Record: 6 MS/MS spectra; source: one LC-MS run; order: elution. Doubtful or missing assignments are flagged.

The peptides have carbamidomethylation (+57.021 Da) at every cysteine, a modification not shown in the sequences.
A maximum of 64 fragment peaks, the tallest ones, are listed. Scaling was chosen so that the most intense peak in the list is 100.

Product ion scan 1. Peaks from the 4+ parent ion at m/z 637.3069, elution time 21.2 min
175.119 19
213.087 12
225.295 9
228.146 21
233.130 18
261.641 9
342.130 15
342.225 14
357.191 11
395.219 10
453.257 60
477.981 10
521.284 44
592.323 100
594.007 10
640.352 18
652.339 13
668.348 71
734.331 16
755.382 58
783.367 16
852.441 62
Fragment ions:
ion	m/z
y_1	175.119
y_4	521.284
y_5	592.323
y_6	755.382
y_7	852.441
b_2	228.146
b_4	453.257
b_6	668.348
y_3-NH3	357.191
b_5-H2O++	261.641
a_6	640.352
internal-PD	213.087
internal-PDE	342.130
Top candidate: RAPQSQPDQKDTPDEPYAFQAR selected as M+1
Match confidence: 85%
Mods: none
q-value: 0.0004

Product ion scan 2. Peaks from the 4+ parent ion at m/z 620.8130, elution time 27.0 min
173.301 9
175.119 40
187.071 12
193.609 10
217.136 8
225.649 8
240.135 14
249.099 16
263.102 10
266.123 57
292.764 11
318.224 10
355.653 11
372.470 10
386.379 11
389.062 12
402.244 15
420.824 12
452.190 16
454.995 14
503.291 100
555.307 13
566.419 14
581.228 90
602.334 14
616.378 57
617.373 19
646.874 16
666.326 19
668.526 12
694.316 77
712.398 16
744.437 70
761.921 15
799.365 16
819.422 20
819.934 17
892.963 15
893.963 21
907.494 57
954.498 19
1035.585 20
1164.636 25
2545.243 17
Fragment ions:
ion	m/z
y_1	175.119
y_3	402.244
y_4	503.291
y_5	616.378
y_6	744.437
y_7	907.494
y_8	1035.585
y_9	1164.636
y_10++	646.874
y_12++	761.921
y_13++	819.422
y_14++	892.963
b_2	266.123
b_4	452.190
b_5	581.228
b_6	694.316
b_2-NH3	249.099
internal-EG	187.071
internal-FD	263.102
Top candidate: HQEGEIFDTEKEKYQLTVQR selected as M+2
Match confidence: 99%
Mods: none
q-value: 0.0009

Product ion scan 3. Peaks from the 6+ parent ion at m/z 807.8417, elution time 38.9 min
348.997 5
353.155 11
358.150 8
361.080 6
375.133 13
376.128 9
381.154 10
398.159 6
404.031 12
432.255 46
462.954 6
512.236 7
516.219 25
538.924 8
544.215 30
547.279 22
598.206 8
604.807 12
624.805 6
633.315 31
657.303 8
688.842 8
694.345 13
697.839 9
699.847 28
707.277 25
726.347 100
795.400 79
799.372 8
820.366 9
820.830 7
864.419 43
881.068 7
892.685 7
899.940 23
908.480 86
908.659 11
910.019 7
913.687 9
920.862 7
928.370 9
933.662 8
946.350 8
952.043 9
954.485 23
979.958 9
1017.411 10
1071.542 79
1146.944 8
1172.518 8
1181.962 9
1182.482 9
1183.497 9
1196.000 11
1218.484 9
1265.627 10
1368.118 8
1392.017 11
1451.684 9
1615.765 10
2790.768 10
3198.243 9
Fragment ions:
ion	m/z
y_3	432.255
y_4	547.279
y_5	694.345
y_6	795.400
y_7	908.480
y_8	1071.542
y_9++	604.807
y_10	1265.627
y_10++	633.315
y_11++	697.839
y_12	1451.684
y_12++	726.347
y_13+++	538.924
y_14++	864.419
y_15++	899.940
y_16++	979.958
b_3	375.133
b_22++	1392.017
y_10-NH3++	624.805
y_11-H2O++	688.842
y_13-NH3++	799.372
internal-GHY	358.150
internal-CNT	376.128
Top candidate: VDCNTCTCNDRQWQCTTHLCDGVCAIYGEGHYITFDEKR selected as M+2
Match confidence: 80%

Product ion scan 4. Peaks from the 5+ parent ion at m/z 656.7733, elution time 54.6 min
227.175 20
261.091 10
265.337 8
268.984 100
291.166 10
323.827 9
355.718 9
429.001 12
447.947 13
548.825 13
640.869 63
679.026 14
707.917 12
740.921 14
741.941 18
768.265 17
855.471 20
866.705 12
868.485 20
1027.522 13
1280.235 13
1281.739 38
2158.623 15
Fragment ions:
ion	m/z
y_3	291.166
y_8	855.471
y_10++	548.825
y_12++	640.869
y_14++	740.921
b_2	227.175
Top candidate: ILAIQKELANITEMEVSIPSKLHNSLIGSK selected as M+3
Match confidence: 60%

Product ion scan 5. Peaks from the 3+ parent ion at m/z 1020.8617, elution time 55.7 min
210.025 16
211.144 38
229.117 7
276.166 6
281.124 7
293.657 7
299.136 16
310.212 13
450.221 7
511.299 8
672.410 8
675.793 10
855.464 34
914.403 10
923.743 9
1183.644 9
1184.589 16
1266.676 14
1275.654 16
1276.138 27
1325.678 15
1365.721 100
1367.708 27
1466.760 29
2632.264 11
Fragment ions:
ion	m/z
y_2	276.166
y_7	855.464
y_13	1365.721
y_14	1466.760
b_3	299.136
b_3-H2O	281.124
b_13-H2O	1367.708
internal-PL	211.144
internal-DI	229.117
internal-PLV	310.212
Top candidate: NSPLVGELSLFDIAHTPGVAADLSHIETR selected as M+1
Match confidence: 60%

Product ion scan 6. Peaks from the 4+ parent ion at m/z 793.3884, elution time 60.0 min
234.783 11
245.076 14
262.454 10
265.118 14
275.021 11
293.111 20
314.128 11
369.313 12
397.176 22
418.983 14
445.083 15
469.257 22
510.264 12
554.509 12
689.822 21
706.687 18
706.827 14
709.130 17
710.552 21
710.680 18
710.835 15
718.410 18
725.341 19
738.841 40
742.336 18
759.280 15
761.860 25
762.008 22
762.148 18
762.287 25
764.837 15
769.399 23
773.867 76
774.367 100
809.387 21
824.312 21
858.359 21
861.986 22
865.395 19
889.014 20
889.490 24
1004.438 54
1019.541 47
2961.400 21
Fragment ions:
ion	m/z
y_3	469.257
y_6	769.399
y_8	1019.541
y_11++	689.822
y_12++	725.341
y_13++	773.867
y_14++	809.387
y_15-NH3++	865.395
y_13++ isotope	774.367
Top candidate: EGLDLQTIGFALYEAPADEDHLGKDFFR selected as M+3
Match confidence: 85%
Mods: none
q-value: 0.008

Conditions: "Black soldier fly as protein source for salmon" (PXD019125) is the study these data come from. The material is from Salmo salar. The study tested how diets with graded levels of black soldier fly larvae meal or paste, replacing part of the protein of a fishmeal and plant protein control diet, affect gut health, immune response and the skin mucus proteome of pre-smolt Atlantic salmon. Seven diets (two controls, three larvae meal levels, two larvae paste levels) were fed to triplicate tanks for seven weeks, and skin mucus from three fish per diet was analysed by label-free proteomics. Skin mucus soluble protein (20 µg in PBS, pH 8 with ammonium bicarbonate) digested with trypsin overnight; nanoLC (Ultimate 3000) coupled to Q Exactive LC-MS/MS; MaxQuant label-free (MaxLFQ) quantification against salmon proteome. The digestion used trypsin. Instrument: Q Exactive, HCD.